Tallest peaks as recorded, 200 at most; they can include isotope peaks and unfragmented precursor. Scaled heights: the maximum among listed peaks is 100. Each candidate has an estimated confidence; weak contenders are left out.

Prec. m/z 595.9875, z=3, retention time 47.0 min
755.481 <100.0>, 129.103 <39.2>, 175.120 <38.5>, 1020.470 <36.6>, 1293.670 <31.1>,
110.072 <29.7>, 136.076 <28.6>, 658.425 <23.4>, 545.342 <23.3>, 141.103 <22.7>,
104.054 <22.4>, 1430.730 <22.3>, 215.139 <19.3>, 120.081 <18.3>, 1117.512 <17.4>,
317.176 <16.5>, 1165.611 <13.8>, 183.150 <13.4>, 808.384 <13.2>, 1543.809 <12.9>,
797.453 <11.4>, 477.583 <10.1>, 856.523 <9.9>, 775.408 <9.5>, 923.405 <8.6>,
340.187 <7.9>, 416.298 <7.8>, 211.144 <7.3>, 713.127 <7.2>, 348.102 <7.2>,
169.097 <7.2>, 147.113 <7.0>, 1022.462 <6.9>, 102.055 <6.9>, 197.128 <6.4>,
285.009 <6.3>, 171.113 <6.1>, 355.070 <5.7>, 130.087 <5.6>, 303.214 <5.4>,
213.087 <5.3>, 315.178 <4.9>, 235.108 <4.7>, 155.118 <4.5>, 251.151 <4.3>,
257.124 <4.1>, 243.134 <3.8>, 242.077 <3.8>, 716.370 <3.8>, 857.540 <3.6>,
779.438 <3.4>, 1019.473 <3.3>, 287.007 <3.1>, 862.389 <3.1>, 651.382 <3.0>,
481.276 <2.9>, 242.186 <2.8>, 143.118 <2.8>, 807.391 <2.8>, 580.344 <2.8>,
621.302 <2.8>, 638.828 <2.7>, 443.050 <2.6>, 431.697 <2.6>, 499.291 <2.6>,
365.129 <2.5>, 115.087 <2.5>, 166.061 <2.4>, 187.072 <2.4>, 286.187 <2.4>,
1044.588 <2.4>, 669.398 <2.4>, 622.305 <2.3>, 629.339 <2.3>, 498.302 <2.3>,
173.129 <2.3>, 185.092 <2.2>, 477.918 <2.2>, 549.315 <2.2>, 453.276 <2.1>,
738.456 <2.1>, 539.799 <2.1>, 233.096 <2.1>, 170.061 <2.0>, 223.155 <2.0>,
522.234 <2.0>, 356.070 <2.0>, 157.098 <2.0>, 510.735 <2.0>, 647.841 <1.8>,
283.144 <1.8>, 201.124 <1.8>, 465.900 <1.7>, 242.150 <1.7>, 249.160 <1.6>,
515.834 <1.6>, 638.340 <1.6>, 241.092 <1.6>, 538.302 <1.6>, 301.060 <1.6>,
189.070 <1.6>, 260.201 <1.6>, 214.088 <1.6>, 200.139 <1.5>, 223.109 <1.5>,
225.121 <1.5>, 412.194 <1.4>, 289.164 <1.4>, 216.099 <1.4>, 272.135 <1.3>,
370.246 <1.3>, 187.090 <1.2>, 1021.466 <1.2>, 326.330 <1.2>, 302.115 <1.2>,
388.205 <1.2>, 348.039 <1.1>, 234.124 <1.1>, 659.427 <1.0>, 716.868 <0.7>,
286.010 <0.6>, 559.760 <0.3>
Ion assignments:
- 102.06: a1
- 110.07: immonium H
- 120.08: immonium F
- 175.12: y1
- 215.14: a2
- 225.12: b2-H2O
- 243.13: b2
- 272.14: y2-NH3
- 289.16: y2
- 388.21: y6(2+)
- 477.58: y11(3+)
- 477.92: y11(3+) M+1
- 539.80: y8(2+)
- 549.32: y4
- 638.34: y10-H2O(2+)
- 638.83: y10-NH3(2+)
- 775.41: y6
- 1165.61: y9
- 1293.67: y10
- 1430.73: y11
- 1543.81: y12
Top candidate: EILHQSFRPEFLNR, 99%
Modified residues: none
Calculated mass: 1784.9322 Da
Error: +4.7 ppm
Precursor neutral mass: 1784.941 Da
Probably co-isolated: EGLKAVAAGMTPLELKR (3+), giving b2 187.07, y2 303.21, y3 416.30, b5 499.29, y4 545.34, y5 658.43, b7 669.40, y6 755.48, b9 797.45, y7 856.52, y9 1044.59

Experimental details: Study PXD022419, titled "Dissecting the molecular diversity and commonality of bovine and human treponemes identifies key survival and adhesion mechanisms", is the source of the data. Recorded for this sample: material: cell pellet. enzyme=trypsin. The spectra were recorded on Q Exactive.